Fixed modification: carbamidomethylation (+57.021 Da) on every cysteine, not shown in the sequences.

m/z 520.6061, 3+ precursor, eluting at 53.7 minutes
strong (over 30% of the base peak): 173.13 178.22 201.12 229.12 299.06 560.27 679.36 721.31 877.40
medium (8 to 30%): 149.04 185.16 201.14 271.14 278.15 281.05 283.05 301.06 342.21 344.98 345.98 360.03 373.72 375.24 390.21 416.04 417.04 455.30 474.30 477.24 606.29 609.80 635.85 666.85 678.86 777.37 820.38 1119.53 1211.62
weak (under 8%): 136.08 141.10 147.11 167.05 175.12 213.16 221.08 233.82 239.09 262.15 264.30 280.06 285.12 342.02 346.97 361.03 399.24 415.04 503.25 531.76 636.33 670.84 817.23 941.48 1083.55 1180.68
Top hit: DILVK(gg)GVDESGASR
Conf.: very high
PTMs: a diglycine remnant of ubiquitin on K5; Calculated monoisotopic mass: 1558.7951 Da; Matched intensity: 41%; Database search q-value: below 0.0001; Observed mass: 1558.796 Da
Fragment annotation:
y1	175.12
y2	262.15
y4	390.21
y5	477.24
y6	606.29
y7	721.31
y8	820.38
y9	877.40
y10	1119.53
y10^2	560.27
y11^2	609.80
b2	229.12
b3	342.21
b9	1083.55
a2	201.12
int VK(gg)G	399.24
int LVK(gg)	455.30

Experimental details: Sample: Homo sapiens. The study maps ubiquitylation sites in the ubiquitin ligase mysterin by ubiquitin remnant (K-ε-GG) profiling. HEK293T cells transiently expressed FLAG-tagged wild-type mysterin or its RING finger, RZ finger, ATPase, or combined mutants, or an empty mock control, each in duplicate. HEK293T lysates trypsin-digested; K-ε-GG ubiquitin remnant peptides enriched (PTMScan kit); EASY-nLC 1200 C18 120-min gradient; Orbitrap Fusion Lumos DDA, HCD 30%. Sample details: strain: HEK293T; material: cells; genotype: mysterin wild type overexpression; extract: K-ε-GG ubiquitin remnant peptide enrichment. The protease used was trypsin. The fragmentation method was HCD, and the measurements were made on Orbitrap Fusion Lumos.